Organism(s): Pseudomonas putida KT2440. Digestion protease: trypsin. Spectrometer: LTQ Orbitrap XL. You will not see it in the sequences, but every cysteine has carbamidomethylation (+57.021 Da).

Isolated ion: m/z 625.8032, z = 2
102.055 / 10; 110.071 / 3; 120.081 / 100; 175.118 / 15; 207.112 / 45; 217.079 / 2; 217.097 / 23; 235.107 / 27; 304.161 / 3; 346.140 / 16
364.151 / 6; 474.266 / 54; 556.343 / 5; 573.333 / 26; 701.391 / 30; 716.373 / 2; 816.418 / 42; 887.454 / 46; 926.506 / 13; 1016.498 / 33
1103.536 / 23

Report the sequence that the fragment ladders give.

Given a precursor m/z of 625.8032 and a charge of 2+, the neutral mass equals 1249.592 Da.

y series from the C-terminal end, starting value H2O + H+ (19.018):
y1 175.118: +156.100 = R
y2 304.161: +129.043 = E
y4 474.266: +170.105 = a gap consistent with A + V, or G + L/I
y5 573.333: +99.067 = V
y6 701.391: +128.058 = Q
y7 816.418: +115.027 = D
y8 887.454: +71.036 = A
y9 1016.498: +129.044 = E
y10 1103.536: +87.038 = S
End of the y ladder to MH+: 147.06 = F

In the b series, reading runs from the N-terminus and begins at a proton (1.007):
b2 235.107: +234.100 = a gap consistent with A + Y, or F + S, or H + P
b3 364.151: +129.044 = E

Reading, N- to C-terminus: FSEADQV<170.105>ER (unresolved stretches are given as masses).

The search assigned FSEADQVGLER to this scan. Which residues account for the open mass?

GL accounts for the 170.105 gap (calc. 170.106).
Peptide mass: 1249.594 Da (calculated).

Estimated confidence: 99%
Peaks accounted for: 102.055: immonium E | 120.081: immonium F | 175.118: y1 | 207.112: a2 | 217.097: b2-H2O | 235.107: b2 | 304.161: y2 | 346.140: b3-H2O | 364.151: b3 | 474.266: y4 | 573.333: y5 | 701.391: y6 | 816.418: y7 | 887.454: y8 | 1016.498: y9 | 1103.536: y10